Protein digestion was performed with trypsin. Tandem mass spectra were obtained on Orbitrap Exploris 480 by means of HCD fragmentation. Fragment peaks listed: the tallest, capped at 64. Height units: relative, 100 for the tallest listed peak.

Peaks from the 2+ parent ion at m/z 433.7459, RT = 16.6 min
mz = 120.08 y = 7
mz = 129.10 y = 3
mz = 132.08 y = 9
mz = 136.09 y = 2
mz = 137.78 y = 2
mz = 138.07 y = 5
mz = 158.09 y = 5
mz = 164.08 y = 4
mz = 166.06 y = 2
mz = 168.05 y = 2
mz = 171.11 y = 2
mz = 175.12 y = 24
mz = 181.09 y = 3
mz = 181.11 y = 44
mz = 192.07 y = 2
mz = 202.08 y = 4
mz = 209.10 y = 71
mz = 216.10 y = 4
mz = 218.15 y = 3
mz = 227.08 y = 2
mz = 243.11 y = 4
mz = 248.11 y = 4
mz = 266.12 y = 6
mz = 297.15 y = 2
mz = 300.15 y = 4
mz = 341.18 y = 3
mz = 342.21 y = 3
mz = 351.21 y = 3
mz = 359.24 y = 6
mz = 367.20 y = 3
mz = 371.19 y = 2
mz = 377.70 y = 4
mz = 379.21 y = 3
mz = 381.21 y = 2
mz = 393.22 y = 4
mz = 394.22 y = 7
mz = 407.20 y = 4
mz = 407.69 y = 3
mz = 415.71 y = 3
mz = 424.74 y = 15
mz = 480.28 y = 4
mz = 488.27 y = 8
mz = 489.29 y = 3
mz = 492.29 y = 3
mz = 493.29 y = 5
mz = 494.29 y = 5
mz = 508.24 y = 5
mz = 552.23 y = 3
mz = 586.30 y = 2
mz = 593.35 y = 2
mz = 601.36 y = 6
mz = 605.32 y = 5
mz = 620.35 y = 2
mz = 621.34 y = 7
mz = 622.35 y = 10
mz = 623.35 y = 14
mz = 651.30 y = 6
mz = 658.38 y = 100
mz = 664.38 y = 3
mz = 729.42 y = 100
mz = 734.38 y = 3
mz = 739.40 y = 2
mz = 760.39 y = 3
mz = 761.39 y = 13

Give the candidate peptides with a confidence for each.
HAGIELAR
Conf.: 0.99

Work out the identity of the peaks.
y6+ at 658.38; y7+ at 729.42; b2+ at 209.10; a2+ at 181.11; y1+ at 175.12; precursor-H2O++ at 424.74; y4+ at 488.27; y5+ at 601.36; y3+ at 359.24; b3+ at 266.12; b5+ at 508.24; y1-NH3+ at 158.09; internal-GIE at 300.15; b3-H2O+ at 248.11; y3-NH3+ at 342.21; a4+ at 351.21; b4+ at 379.21; internal-AGIE at 371.19; internal-GI at 171.11

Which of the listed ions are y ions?
y1, y3, y4, y5, y6 and y7.